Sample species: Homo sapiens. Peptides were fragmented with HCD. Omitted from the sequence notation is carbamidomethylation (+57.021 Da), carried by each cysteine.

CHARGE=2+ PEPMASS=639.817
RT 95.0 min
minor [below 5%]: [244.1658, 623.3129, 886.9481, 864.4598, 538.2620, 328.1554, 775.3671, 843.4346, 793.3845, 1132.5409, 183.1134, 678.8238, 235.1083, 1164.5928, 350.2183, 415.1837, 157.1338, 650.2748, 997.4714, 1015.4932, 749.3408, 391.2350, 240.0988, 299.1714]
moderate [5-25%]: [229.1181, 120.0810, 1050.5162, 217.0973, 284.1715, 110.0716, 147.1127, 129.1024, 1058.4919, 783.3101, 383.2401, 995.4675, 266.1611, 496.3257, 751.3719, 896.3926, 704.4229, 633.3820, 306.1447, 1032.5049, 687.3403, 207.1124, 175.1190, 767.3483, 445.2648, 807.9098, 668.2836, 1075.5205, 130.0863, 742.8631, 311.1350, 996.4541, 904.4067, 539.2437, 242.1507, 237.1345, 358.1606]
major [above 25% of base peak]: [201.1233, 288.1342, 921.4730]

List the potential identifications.
DIEGCAHIVHK [99%]

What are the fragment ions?
110.07 (imm H); 129.10 (y1-H2O); 130.09 (y1-NH3); 147.11 (y1); 201.12 (a2); 229.12 (b2); 237.13 (int(VH)); 266.16 (y2-H2O); 284.17 (y2); 350.22 (int(HIV)); 358.16 (b3); 383.24 (y3); 415.18 (b4); 496.33 (y4); 633.38 (y5); 704.42 (y6); 783.31 (b7); 864.46 (y7); 896.39 (b8); 921.47 (y8); 995.47 (b9); 1032.50 (y9-H2O); 1050.52 (y9)

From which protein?
Cystathionine gamma-lyase (CTH, P32929), residues 168 to 178.

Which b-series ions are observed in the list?
b2, b3, b4, b7, b8 and b9.

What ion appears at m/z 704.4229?
m/z: 704.4229 | Ion: y6 | Description: the last 6 residues (AHIVHK), charge 1+

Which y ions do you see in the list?
y1, y2, y3, y4, y5, y6, y7, y8 and y9.